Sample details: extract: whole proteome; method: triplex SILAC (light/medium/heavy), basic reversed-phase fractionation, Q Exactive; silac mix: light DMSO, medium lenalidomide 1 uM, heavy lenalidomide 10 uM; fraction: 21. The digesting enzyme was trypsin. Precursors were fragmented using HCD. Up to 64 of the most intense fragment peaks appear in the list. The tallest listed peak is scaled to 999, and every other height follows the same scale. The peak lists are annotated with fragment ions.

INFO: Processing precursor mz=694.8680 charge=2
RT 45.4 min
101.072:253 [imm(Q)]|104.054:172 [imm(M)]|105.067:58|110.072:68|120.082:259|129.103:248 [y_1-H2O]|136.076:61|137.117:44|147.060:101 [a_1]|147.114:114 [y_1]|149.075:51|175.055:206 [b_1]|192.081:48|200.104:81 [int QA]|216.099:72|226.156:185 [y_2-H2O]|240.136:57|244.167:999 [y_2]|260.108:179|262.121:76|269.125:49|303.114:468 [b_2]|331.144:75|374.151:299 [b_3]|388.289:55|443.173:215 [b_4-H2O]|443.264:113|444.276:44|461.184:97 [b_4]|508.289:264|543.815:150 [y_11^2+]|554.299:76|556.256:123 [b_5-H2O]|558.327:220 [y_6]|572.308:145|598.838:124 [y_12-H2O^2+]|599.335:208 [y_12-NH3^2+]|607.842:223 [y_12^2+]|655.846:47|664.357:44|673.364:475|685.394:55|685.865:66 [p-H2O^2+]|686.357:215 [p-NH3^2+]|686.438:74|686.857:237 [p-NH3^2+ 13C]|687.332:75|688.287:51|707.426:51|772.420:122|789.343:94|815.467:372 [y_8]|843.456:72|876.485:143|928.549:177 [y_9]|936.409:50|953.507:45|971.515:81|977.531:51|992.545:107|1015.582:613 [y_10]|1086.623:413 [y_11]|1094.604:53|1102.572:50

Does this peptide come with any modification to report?
Yes, report carbamylation on the N-terminus.

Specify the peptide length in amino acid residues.
13 residues.

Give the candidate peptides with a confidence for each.
[Carbamyl]-MQASIEKGGSLPK [99%]

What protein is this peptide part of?
Nucleophosmin (NPM1, P06748), residues 251 to 263.

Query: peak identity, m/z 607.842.
At m/z 607.842 the ion is y_12^2+, which denotes the last 12 residues (QASIEKGGSLPK), charge 2+.